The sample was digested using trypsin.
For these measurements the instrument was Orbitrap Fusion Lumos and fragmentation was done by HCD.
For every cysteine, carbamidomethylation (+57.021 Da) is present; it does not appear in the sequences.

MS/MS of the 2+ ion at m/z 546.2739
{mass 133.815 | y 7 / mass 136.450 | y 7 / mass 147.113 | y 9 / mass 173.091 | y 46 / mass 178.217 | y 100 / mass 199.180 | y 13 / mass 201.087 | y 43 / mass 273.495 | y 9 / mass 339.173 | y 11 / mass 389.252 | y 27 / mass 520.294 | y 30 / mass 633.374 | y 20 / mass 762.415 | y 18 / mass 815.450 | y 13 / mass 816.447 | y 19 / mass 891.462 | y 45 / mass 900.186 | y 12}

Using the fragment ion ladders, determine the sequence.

The precursor, m/z 546.2739 with charge state 2+, has neutral mass 1090.533 Da.

With water plus a proton (19.018) as the starting point, the y ladder from the C-terminus reads:
y1 147.113: +128.095 = K
y? 389.252: +242.139 = perhaps E + L/I, or K + N (order unknown)
y? 520.294: +131.042 = M
y? 633.374: +113.080 = L/I
y? 762.415: +129.041 = E
y? 891.462: +129.047 = E
Spacing between the final y ion and MH+: 200.08 = perhaps A + E (order unknown)

The steps fix <200.08>EELM<242.139>K, where a mass stands for residues that they leave open. Mass does not tell L from I, so L stands for either.

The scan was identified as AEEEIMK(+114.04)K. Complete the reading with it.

- AE: calculated 200.080, observed 200.08
- K(+114.04): calculated 242.138, observed 242.139
Peptide mass: 1090.533 Da (calculated).

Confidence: very likely, 95%
Annotated peaks: 147.113 y1+, 173.091 a2+, 201.087 b2+, 389.252 y2+, 520.294 y3+, 633.374 y4+, 762.415 y5+, 891.462 y6+